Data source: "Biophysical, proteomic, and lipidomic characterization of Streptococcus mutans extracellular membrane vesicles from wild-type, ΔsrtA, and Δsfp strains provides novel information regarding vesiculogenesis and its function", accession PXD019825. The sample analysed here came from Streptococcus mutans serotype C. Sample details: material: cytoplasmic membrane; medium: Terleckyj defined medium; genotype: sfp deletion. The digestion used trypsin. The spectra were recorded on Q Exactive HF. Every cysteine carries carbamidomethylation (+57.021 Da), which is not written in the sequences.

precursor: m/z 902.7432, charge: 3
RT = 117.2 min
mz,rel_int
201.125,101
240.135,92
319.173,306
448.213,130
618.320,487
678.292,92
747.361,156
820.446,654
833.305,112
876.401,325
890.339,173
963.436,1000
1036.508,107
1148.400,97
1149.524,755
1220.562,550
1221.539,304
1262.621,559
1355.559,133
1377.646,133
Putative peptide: VYEM[+15.9949]FM[+15.9949]GPLDASIAWSEEGLEGSR
Certainty: 0.90
Mods: oxidation on M4 and oxidation on M6
Theoretical neutral mass: 2705.1989 Da
Precursor mass error: +3.3 ppm
Explained intensity: 66%
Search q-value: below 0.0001
Protein: Leucine--tRNA ligase (leuS, Q8DS85)
Residues the ladder does not order: V1-G7, P8-I13, G19-L20, G22-R24
Marked peaks: 963.436 = y9+, 1149.524 = y10+, 1220.562 = y11+, 618.320 = y6+, 876.401 = y8+, 319.173 = y3+, 890.339 = b7+, 747.361 = y7+, 1355.559 = b12-H2O+, 448.213 = y4+, 201.125 = int(SI)